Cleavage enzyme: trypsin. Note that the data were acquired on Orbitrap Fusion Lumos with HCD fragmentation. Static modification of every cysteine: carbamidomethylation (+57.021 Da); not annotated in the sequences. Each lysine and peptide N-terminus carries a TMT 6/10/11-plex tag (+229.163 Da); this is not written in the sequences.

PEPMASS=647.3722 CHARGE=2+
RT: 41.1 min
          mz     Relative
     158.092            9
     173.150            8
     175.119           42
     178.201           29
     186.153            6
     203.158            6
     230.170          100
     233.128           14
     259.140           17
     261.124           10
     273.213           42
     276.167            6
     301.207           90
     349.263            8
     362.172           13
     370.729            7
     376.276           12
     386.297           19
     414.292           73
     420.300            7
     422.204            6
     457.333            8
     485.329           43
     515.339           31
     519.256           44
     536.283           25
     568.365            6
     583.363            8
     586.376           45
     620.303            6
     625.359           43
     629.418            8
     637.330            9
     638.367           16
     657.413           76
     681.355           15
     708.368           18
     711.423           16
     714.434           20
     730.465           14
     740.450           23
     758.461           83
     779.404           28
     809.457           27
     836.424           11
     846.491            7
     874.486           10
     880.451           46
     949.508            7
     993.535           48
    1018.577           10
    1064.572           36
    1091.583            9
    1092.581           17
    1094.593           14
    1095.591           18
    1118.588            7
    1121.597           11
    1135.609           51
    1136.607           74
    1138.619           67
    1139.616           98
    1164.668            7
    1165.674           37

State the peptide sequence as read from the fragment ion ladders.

For precursor m/z 647.3722 and charge 2+: neutral mass 1292.730 Da.

y series, read from the C-terminus, starting from water plus a proton (19.018):
y1 175.119: +156.101 = R
y2 276.167: +101.048 = T
y4 536.283: +260.116 = a mass that would fit L/I + M(+15.99), or P + Y
y5 637.330: +101.047 = T
y6 708.368: +71.038 = A
y7 779.404: +71.036 = A
y8 880.451: +101.047 = T
y9 993.535: +113.084 = L/I
What remains between the final y ion and the whole peptide (MH+)? 300.20 = A with the terminal +229.16

b series from the N-terminal end, starting value H+ (1.007):
b1 301.207: +300.200 = A with the terminal +229.16
b2 414.292: +113.085 = L/I
b3 515.339: +101.047 = T
b4 586.376: +71.037 = A
b5 657.413: +71.037 = A
b6 758.461: +101.048 = T
b8 1018.577: +260.116 = a mass that would fit L/I + M(+15.99), or P + Y
MH+ minus water minus the last b ion: 257.15 = a mass that would fit R + T

The steps fix ALTAAT<260.116>TR, where a mass stands for residues that they leave open. L is written for L/I.

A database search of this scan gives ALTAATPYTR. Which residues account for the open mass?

PY weighs 260.116, for the gap of 260.116.
Total: 1292.729 Da calculated, 1292.730 Da from the precursor.

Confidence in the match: 0.99
Labelled peaks:
- y1, 175.119
- y2, 276.167
- y4, 536.283
- y5, 637.330
- y6, 708.368
- y7, 779.404
- y8, 880.451
- y9, 993.535
- b1, 301.207
- b2, 414.292
- b3, 515.339
- b4, 586.376
- b5, 657.413
- b6, 758.461
- b8, 1018.577
- y1-NH3, 158.092
- y2-NH3, 259.140
- y3-NH3, 422.204
- y4-NH3, 519.256
- y5-NH3, 620.303
- b4-H2O, 568.365
- b6-H2O, 740.450
- a1, 273.213
- a2, 386.297
- a5, 629.418
- a6, 730.465
- precursor-H2O^2+, 638.367
- int PY-CO, 233.128
- int PY, 261.124
- int TPY, 362.172
- whole tag, 230.170